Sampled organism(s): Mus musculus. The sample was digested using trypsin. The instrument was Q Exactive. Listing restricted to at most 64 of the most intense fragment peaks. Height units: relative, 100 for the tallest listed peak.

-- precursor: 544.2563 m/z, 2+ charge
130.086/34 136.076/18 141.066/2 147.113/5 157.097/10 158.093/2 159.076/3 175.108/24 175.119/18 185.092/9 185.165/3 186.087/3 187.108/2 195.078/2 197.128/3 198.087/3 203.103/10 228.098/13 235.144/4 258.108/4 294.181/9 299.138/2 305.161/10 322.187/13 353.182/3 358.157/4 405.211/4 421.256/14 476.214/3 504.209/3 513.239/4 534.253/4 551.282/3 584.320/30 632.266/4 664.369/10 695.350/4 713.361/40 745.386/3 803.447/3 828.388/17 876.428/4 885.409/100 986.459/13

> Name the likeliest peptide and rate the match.
TTGDEYVFR, near certain

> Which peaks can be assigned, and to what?
175.119 [y1], 322.187 [y2], 421.256 [y3], 584.320 [y4], 713.361 [y5], 828.388 [y6], 885.409 [y7], 986.459 [y8], 203.103 [b2], 158.093 [y1-NH3], 305.161 [y2-NH3], 695.350 [y5-H2O], 185.092 [b2-H2O], 175.108 [a2], 141.066 [internal TG-H2O], 159.076 [internal TG], 136.076 [immonium Y]

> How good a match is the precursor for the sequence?
Using the theoretical m/z of 544.2564, one obtains an error of -0.1 ppm.

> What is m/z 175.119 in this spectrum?
m/z 175.119 is labelled y1, which refers to the last residue (R), charge 1+.

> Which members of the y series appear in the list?
y1, y2, y3, y4, y5, y6, y7 and y8.

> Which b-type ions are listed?
b2.